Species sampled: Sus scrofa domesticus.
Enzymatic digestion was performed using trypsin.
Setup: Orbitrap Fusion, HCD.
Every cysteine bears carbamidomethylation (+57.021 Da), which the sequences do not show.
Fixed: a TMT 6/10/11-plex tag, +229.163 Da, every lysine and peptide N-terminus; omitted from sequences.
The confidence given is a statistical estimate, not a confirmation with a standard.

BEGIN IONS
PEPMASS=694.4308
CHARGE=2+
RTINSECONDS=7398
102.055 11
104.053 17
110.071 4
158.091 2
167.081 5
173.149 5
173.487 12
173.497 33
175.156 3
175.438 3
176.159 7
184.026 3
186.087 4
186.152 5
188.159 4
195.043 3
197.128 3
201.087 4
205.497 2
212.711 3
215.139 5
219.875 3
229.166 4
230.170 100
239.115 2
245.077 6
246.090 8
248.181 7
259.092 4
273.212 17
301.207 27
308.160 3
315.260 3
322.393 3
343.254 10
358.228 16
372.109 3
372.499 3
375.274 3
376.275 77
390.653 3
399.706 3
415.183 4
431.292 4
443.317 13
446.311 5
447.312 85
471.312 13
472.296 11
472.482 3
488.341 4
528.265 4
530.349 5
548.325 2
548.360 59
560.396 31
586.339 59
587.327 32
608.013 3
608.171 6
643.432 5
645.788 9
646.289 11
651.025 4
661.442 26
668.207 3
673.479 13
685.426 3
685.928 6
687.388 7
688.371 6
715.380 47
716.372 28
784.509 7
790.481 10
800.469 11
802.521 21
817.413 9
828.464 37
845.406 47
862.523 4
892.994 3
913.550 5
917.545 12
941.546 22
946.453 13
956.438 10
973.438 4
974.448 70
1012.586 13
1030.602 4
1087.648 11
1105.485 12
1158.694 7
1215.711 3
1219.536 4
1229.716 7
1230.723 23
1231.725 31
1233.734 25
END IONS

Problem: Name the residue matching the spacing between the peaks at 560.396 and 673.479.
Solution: The distance between the peaks is 113.083, which fits the residue mass of leucine or isoleucine (L/I), 113.084.

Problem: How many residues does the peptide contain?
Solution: Number of residues: 9.

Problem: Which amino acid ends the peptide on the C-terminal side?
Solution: Lysine [K].

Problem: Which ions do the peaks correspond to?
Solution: y1 = 376.275, y2 = 447.312, y3 = 560.396, y4 = 673.479, y5 = 802.521, y6 = 917.545, y8 = 1087.648, b1 = 301.207, b2 = 358.228, b3 = 471.312, b4 = 586.339, b5 = 715.380, b6 = 828.464, b7 = 941.546, b8 = 1012.586, y5-H2O = 784.509, a1 = 273.212, a3 = 443.317, a5 = 687.388, a6 = 800.469, a7 = 913.550, p-H2O 2+ = 685.426, int(GLDE) = 415.183, imm. E = 102.055, cleaved tag = 230.170

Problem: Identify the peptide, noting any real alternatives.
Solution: AGLDEIIAK
Reliability: confident, 99%
Could also be: none close

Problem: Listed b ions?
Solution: b1, b2, b3, b4, b5, b6, b7 and b8.

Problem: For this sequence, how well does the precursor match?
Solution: The theoretical value, m/z 694.4317, yields a relative error of -1.3 ppm.